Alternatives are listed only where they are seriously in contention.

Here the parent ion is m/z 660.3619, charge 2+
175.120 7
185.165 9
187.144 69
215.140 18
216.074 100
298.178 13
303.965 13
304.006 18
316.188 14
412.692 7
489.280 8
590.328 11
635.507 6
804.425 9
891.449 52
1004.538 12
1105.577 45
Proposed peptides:
1. TITISDVTNSLR - confident, 99%
Elemental formula: C55H98N16O21 | Monoisotopic mass: 1318.7092 Da | Intensity explained: 63% | Cleavages seen: 7 of 11 | Protein: Protein 4.1 (epb41a, A0AC58I125) | Observed mass: 1318.709 Da
Peaks accounted for:
175.120 7 y1
185.165 9 unassigned
187.144 69 a2
215.140 18 b2
216.074 100 unassigned
298.178 13 b3-H2O
303.965 13 unassigned
304.006 18 unassigned
316.188 14 b3
412.692 7 unassigned
489.280 8 y4
590.328 11 y5
635.507 6 unassigned
804.425 9 y7
891.449 52 y8
1004.538 12 y9
1105.577 45 y10

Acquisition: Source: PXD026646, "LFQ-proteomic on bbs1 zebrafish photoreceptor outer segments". The sample originates from Danio rerio. Experimental condition: material: photoreceptor outer segments (retina); genotype: wild type sibling; time: adult, 5 months; extract: sucrose gradient enriched outer segments. Protease for the digest: trypsin. Instrument: Q Exactive HF, HCD.